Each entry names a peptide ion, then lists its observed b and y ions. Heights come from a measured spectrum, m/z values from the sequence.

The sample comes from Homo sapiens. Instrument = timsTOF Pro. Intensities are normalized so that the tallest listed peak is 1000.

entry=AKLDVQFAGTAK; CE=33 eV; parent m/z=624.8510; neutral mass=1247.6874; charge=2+
Mass	intensity	assignment
200.139	776	b2
313.223	466	b3
376.219	517	y4
428.250	638	b4
447.256	974	y5
527.319	319	b5
594.325	535	y6
655.377	422	b6
722.383	457	y7
802.446	543	b7
821.452	388	y8
936.479	1000	y9
1031.552	448	b10
1049.563	733	y10
1102.589	422	b11

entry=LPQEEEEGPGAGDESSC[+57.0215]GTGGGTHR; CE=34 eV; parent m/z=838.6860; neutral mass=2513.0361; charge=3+
Mass	intensity	assignment
312.178	895	y2
371.683	568	y8^2
413.226	600	y3
468.245	253	b4
495.215	800	y10^2
527.268	526	y5
538.731	842	y11^2
584.290	642	y6
597.288	505	b5
603.252	1000	y12^2
685.338	495	y7
689.276	442	y14^2
724.795	442	y15^2
726.330	610	b6
742.359	968	y8
801.832	610	y17^2
830.342	547	y18^2
855.373	589	b7
894.864	432	y19^2
902.390	347	y9
912.395	326	b8
959.385	589	y20^2
989.422	305	y10
1023.906	726	y21^2
1066.469	463	b10
1076.454	400	y11
1088.428	305	y22^2
1152.457	758	y23^2
1194.527	126	b12
1200.983	505	y24^2

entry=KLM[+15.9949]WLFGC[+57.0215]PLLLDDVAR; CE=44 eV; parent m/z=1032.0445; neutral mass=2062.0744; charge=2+
Mass	intensity	assignment
246.156	912	y2
345.224	456	y3
389.222	380	b3
460.251	759	y4
575.278	937	y5
575.301	1000	b4
688.362	405	y6
688.385	557	b5
801.446	152	y7
835.453	139	b6
892.475	747	b7
914.531	519	y8
1011.583	127	y9
1052.506	684	b8
1171.614	279	y10
1228.635	532	y11
1375.704	658	y12

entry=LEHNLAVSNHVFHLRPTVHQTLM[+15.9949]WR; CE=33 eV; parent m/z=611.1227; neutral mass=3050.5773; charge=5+
Mass	intensity	assignment
361.198	713	y2
361.686	840	y5^2
380.193	745	b3
494.236	553	b4
494.245	755	y7^2
508.234	958	y3
607.320	564	b5
621.318	458	y4
678.357	447	b6
722.365	351	y5
777.422	691	y12^2
777.425	447	b7
845.952	713	y13^2
850.424	436	y6
864.457	585	b8
919.486	1000	y14^2
987.483	521	y7

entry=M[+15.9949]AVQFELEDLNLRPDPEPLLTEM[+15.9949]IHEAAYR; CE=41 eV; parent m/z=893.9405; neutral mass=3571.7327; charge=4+
Mass	intensity	assignment
219.080	397	b2
318.148	1000	b3
338.182	249	y2
409.219	311	y3
446.207	325	b4
480.257	182	y4
503.742	316	y8^2
593.275	278	b5
609.299	335	y5
618.788	368	y10^2
675.330	268	y11^2
722.318	124	b6
746.358	368	y6
780.398	364	y13^2
835.402	306	b7
836.922	153	b14^2
859.442	321	y7
893.446	569	y15^2
894.435	263	b15^2
964.444	258	b8
999.485	292	y17^2
1006.477	278	y8
1007.483	325	b17^2
1056.009	201	b18^2
1077.536	545	y18^2
1135.520	239	y9
1236.568	110	y10
1305.155	239	y22^2
1349.652	134	y11
1369.676	239	y23^2
1490.740	206	y25^2
1559.789	48	y13
1564.274	134	y26^2

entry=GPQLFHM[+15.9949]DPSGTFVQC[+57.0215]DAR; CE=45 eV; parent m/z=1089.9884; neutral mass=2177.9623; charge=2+
Mass	intensity	assignment
246.156	714	y2
396.224	688	b4
521.214	559	y4
543.293	662	b5
649.272	831	y5
680.352	520	b6
827.387	792	b7
942.414	753	b8
1053.478	1000	y9
1126.499	130	b10
1237.563	480	y11
1352.590	545	y12
1499.625	428	y13

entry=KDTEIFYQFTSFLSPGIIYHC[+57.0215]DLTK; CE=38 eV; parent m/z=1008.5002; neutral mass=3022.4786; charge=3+
Mass	intensity	assignment
476.271	387	y4
586.785	645	b9^2
587.304	376	b5
636.302	376	y5
637.309	1000	b10^2
658.837	817	y11^2
702.353	344	y12^2
734.372	559	b6
758.895	667	y13^2
773.361	258	y6
810.901	720	b13^2
854.417	484	b14^2
897.435	667	b7
926.469	860	y16^2
931.454	602	b16^2
936.424	140	y7
987.996	409	b17^2
1000.003	559	y17^2
1025.494	312	b8
1044.538	258	b18^2
1049.508	505	y8
1145.564	688	y19^2
1219.614	731	y10
1316.667	108	y11
1332.128	581	b22^2
1390.686	333	y23^2
1403.699	290	y12
1448.199	505	y24^2
1620.794	398	b13

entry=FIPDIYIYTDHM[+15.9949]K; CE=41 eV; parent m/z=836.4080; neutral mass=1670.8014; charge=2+
Mass	intensity	assignment
431.207	569	y3
546.234	235	y4
586.324	1000	b5
647.282	490	y5
810.345	490	y6
923.429	373	y7
1086.492	127	y8
1411.656	412	y11

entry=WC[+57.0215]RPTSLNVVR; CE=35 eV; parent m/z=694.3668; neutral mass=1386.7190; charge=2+
Mass	intensity	assignment
274.187	951	y2
487.299	480	y4
503.218	1000	b3
600.383	98	y5
687.415	314	y6
701.319	559	b5
788.351	608	b6
885.515	608	y8
901.435	412	b7
1015.478	98	b8
1114.546	412	b9
1213.615	804	b10

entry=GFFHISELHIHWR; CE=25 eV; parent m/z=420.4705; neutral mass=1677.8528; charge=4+
Mass	intensity	assignment
306.174	562	y4^2
361.198	316	y2
431.246	544	y6^2
495.767	731	y7^2
498.257	831	y3
534.767	479	b9^2
539.283	491	y8^2
602.309	123	b5
611.341	1000	y4
748.400	135	y5
861.484	70	y6
990.527	304	y7
1077.559	170	y8